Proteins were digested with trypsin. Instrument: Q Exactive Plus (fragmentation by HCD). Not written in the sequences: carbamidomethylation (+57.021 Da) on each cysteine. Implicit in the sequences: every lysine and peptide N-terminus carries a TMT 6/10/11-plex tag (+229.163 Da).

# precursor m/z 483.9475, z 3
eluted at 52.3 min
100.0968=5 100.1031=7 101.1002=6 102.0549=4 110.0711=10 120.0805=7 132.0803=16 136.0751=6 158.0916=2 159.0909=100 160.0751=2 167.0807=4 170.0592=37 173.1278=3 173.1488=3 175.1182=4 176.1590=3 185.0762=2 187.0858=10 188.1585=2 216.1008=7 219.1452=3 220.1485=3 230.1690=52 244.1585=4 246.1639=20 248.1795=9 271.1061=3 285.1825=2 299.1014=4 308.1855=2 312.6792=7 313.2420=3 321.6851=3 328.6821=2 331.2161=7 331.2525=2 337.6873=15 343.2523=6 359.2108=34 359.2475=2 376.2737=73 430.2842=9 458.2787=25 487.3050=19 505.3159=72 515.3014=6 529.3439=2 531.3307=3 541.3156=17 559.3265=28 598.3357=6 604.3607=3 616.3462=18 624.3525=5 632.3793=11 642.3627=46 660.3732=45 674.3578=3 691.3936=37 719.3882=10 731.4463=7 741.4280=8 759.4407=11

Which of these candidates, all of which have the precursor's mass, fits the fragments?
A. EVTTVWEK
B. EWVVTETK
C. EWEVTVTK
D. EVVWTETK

Select A (EVTTVWEK).

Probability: 0.99
What each peak is:
  102.0549 imm(E)
  159.0909 imm(W)
  230.1690 intact tag
  244.1585 y2-18^2+
  331.2161 a1
  337.6873 y3-17^2+
  359.2108 b1
  359.2475 y1-17
  376.2737 y1
  430.2842 a2
  458.2787 b2
  487.3050 y2-18
  505.3159 y2
  531.3307 a3
  541.3156 b3-18
  559.3265 b3
  632.3793 a4
  642.3627 b4-18
  660.3732 b4
  691.3936 y3
  731.4463 a5
  741.4280 b5-18
  759.4407 b5